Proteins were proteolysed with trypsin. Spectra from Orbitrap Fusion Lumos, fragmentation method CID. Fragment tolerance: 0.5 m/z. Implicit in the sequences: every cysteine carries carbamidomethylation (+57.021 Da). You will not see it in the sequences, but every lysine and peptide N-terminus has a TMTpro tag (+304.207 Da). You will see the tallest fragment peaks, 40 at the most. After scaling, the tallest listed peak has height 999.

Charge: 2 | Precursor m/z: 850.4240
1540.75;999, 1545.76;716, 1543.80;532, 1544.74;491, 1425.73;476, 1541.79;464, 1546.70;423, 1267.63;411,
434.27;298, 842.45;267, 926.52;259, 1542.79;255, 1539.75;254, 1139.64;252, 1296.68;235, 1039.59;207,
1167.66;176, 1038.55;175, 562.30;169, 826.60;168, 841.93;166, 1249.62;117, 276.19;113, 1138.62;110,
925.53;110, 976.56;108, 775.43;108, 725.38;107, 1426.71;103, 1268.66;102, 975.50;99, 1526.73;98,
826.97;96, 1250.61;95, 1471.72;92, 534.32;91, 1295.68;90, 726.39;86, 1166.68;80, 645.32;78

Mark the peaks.
y(2) at 276.19, y(6) at 775.43, y(8) at 975.50, y(9) at 1138.62, b(1) at 434.27, b(2) at 562.30, b(3) at 725.38, b(5) at 925.53, b(6) at 1038.55, b(7) at 1166.68, b(8) at 1295.68, y(5)-NH3 at 645.32, y(10)-NH3 at 1249.62, a(8) at 1267.63, a(2) or y(4) at 534.32, y(10)-NH3 13C at 1250.61

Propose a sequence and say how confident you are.
EQYEALQEETR
Est. probability: 0.99

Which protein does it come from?
Microtubule-actin cross-linking factor 1, isoforms 1/2/3/4/5 (MACF1, Q9UPN3), residues 3708 to 3718.

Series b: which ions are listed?
b1, b2, b3, b5, b6, b7 and b8.